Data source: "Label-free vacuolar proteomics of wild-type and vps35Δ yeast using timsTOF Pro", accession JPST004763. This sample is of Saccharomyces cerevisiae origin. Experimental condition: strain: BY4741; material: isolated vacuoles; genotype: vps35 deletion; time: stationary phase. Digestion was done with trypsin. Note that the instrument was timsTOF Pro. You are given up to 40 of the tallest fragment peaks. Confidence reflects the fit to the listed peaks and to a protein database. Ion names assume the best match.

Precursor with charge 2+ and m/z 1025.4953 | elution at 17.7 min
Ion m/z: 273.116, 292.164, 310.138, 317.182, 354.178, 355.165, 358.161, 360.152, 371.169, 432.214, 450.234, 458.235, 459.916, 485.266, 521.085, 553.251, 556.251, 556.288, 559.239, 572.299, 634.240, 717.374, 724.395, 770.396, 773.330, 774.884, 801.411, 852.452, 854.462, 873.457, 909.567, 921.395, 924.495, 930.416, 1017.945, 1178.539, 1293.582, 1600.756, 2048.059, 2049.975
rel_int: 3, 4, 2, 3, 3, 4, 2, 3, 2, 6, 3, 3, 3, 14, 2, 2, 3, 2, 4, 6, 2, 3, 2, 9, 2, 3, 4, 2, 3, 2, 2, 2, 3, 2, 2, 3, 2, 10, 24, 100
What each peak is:
553.251,y(4)
1178.539,y(9)
1293.582,y(10) +D
1600.756,y(13) +PPI
450.234,b(4)
292.164,y(2)-18
2049.975,p
Likeliest peptide: GTYKPPIDSVYEFDQYK
Est. probability: 90%
Other possibilities: nothing close
Mods: none; Elemental formula: C96H136N20O30; Precursor error: +1.4 ppm; Cleavages seen: 4 of 16; Protein: Protein YIM1 (YIM1, P28625); Species: Saccharomyces cerevisiae; Residues the ladder does not order: G1-K4, P5-I7, S9-F13, D14-K17